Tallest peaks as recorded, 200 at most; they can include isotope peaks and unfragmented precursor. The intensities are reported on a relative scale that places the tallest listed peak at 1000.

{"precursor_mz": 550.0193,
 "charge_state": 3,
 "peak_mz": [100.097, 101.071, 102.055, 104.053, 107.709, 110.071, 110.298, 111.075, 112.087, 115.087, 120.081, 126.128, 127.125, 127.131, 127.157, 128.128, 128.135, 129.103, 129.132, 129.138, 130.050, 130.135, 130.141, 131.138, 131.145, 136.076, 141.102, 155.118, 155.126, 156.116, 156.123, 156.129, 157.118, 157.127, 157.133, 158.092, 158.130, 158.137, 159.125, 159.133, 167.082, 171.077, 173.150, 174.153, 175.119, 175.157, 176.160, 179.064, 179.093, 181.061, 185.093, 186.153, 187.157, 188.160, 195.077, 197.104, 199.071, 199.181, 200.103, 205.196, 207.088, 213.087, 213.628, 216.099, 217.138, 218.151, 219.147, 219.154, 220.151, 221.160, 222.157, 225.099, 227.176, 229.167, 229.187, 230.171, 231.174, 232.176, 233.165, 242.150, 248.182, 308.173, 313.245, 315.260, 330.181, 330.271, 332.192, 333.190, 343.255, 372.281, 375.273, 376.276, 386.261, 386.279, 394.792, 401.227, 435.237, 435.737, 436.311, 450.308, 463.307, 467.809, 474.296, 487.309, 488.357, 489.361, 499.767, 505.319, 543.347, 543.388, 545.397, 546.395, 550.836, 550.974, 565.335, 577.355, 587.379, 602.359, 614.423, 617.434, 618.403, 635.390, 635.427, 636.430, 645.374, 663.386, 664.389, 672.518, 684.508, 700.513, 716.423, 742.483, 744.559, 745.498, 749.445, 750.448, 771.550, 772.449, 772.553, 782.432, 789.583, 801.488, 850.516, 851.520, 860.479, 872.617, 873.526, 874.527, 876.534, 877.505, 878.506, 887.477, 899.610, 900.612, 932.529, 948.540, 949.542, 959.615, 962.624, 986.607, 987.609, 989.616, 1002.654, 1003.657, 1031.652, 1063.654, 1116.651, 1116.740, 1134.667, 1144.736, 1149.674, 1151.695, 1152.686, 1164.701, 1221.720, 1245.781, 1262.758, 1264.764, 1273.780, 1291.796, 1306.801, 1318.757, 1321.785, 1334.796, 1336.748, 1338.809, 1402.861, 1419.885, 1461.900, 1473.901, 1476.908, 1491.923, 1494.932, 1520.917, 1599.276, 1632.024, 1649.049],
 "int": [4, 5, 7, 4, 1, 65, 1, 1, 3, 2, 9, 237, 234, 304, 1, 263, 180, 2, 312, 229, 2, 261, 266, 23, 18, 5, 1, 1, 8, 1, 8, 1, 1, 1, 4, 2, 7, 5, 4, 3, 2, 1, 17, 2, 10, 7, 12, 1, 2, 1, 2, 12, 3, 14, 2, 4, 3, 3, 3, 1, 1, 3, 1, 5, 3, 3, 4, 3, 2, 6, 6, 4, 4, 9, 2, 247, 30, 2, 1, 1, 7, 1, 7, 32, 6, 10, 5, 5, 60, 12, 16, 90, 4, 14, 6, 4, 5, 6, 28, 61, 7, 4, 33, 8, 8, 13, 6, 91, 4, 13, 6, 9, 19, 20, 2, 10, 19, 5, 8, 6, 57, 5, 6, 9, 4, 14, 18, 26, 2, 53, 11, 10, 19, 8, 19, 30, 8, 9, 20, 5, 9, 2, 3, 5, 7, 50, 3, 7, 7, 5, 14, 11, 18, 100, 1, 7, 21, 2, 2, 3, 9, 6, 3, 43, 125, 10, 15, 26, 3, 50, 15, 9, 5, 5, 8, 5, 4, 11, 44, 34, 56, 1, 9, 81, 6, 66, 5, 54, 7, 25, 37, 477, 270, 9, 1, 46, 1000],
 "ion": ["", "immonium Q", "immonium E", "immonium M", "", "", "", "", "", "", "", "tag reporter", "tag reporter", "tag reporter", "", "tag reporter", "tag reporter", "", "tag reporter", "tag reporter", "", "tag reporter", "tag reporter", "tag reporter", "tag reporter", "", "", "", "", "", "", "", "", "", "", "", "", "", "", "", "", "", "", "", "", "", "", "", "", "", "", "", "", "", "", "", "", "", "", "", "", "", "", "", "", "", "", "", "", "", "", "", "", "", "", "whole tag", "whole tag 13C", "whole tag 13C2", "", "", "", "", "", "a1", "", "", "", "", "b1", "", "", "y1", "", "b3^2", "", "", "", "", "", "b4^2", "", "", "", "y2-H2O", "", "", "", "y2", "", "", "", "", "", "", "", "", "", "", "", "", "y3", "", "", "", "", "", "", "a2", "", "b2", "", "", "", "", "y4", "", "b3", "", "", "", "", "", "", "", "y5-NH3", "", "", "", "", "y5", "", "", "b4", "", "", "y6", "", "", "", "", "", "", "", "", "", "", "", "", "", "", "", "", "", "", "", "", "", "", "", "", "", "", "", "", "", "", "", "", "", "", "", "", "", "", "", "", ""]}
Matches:
1. (tmt)-LK(tmt)AQMIEK(tmt) [0.90]
Mods: a TMT 6/10/11-plex tag on the N-terminus, a TMT 6/10/11-plex tag on K2 and a TMT 6/10/11-plex tag on K8; Chemical formula: C66[13C]12H137N14[15N]3O18S; Monoisotopic mass: 1647.0362 Da; Precursor error: -0.1 ppm; From protein: Spectrin alpha chain, non-erythrocytic 1 (SPTAN1, Q13813); Observed mass: 1647.036 Da; Residues the ladder does not order: none

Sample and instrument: The sample under study is from Homo sapiens. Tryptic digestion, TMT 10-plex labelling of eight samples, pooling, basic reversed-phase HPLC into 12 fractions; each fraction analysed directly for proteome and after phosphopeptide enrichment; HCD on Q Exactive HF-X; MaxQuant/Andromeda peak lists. The sample: strain: iPSC line with NKX2-1 GFP and SFTPC tdTomato reporters; material: iPSC-derived alveolar epithelial type 2 cells; genotype: doxycycline-inducible KRAS G12D in AAVS1; extract: whole proteome; tmt mix: doxycycline vs vehicle. Protein digestion was performed with trypsin. Note that the instrument was Q Exactive HF-X. These are deconvoluted peaks, so an ion of higher charge, the precursor included, can appear at its 1+ m/z.